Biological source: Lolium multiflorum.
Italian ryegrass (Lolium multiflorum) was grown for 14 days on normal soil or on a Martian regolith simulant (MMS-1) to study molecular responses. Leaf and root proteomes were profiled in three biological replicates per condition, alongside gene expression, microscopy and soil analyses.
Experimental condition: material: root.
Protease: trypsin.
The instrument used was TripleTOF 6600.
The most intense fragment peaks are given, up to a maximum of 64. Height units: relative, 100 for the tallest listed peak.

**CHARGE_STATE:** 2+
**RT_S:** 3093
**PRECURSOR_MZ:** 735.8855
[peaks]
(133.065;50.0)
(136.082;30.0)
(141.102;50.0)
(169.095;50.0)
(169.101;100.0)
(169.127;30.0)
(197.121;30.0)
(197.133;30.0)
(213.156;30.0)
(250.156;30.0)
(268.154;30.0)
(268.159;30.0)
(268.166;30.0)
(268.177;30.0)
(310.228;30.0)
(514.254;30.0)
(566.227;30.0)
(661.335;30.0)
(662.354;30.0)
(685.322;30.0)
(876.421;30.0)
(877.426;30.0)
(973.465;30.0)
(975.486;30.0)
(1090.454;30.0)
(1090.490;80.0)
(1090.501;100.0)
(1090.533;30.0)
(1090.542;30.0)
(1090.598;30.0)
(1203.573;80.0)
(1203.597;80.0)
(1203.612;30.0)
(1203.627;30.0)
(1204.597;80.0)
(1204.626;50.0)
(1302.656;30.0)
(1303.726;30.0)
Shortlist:
1) APVIDVSQFGYFK (50%)
2) APVLDVSQFGYFK (50%)
I/L variants: identical fragment masses.
Fragment annotation, assuming the first: 141.102 a2; 169.095 b2; 250.156 b3-H2O; 268.166 b3; 514.254 y4; 661.335 y5; 876.421 y7; 877.426 y7 13C; 975.486 y8; 1090.533 y9; 1203.597 y10; 1204.597 y10 13C; 1302.656 y11